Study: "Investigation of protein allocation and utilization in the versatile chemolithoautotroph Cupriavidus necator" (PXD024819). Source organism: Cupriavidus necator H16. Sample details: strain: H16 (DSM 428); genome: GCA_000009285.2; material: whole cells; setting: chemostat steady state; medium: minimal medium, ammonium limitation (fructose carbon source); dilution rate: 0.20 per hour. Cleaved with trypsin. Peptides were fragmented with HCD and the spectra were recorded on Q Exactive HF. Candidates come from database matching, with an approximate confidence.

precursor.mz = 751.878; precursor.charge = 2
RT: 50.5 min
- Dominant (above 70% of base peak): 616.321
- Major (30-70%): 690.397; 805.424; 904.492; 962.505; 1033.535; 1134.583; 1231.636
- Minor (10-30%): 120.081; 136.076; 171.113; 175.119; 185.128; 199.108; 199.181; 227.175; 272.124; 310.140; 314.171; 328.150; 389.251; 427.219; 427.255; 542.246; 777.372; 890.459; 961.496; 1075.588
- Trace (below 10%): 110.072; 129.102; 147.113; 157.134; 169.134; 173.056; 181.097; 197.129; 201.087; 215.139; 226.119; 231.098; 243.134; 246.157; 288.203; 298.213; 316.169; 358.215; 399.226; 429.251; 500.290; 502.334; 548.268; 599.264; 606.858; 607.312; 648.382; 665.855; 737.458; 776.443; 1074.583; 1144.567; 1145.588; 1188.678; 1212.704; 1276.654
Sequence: GDVPTEVDGMLTLR
ID confidence: very strong
Modifications: none
Calculated monoisotopic mass: 1501.7446 Da
Intensity explained: 62%
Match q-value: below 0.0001
Source protein: Polyisoprenoid-binding protein (H16_A3121, Q0K725)
Protein positions: 118-131
Organism: Cupriavidus necator
Neutral mass: 1501.741 Da
Annotated peaks: int VP-CO (169.134) | int PT-CO (171.113) | b2 (173.056) | y1 (175.119) | int PT-H2O (181.097) | int VP (197.129) | int PT (199.108) | int LT (215.139) | int TE (231.098) | b3 (272.124) | y2 (288.203) | int PTE-H2O (310.140) | int PTE (328.150) | y3 (389.251) | int VPTE (427.219) | y4 (502.334) | int PTEVD (542.246) | b6 (599.264) | y11-H2O++ (607.312) | y11++ (616.321) | y12++ (665.855) | y6 (690.397) | y7 (805.424) | y8 (904.492) | y9 (1033.535) | y10 (1134.583) | y11 (1231.636)
Probable second peptide in the scan: ILMALALTQTNDAK (2+, m/z 751.92): y1 (147.113) | b2 (227.175) | b3 (358.215) | b4 (429.251) | y5 (548.268) | y7 (777.372) | y8 (890.459) | y9 (961.496) | y10 (1074.583) | y12 (1276.654)